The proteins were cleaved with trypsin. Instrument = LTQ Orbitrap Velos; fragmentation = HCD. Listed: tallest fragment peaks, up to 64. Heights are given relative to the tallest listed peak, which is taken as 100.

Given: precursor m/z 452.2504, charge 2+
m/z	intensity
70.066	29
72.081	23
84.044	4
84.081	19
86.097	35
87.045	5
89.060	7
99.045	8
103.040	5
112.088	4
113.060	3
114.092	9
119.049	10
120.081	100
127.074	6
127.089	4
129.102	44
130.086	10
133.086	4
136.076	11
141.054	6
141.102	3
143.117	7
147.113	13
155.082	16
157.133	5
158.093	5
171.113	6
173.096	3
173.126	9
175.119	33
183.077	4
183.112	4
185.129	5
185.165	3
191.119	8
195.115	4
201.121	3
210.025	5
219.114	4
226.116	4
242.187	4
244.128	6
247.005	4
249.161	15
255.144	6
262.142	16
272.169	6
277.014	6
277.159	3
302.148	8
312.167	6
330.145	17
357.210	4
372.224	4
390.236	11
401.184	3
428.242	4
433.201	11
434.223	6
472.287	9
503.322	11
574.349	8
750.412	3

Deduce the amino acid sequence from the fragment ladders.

Converting the precursor at m/z 452.2504 (2+) to neutral mass gives 902.486 Da.

y-ion series, C-terminus onward, starting at 19.018 (water plus a proton):
y1 147.113: +128.095 = K
y2 262.142: +115.029 = D
y3 390.236: +128.094 = K
y4 503.322: +113.086 = L/I
How far from the last y ion to MH+? 400.17 = an unread stretch

Series: b; read from: N-terminus; start: a proton (1.007):
b? 183.077: +182.070 = an unread stretch
b? 330.145: +147.068 = F
b? 401.184: +71.039 = A

Sequence with mass gaps: [182.070]FALKDK. Leu and Ile weigh the same, so both are written L.

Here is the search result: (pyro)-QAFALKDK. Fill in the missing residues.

182.070 = (pyro)-QA (calculated 182.069)
Peptide mass: 902.486 Da (calculated).

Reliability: secure, 99%
Fragment assignments: 84.044 is a1, 84.081 is K-NH3 immonium, 86.097 is L/I immonium, 120.081 is F immonium, 129.102 is y1-H2O, 130.086 is y1-NH3, 147.113 is y1, 155.082 is a2, 157.133 is AL-CO internal, 183.077 is b2, 185.129 is AL internal, 191.119 is AF-CO internal, 219.114 is AF internal, 242.187 is LK internal, 244.128 is y2-H2O, 262.142 is y2, 302.148 is a3, 330.145 is b3, 372.224 is y3-H2O, 390.236 is y3, 401.184 is b4, 503.322 is y4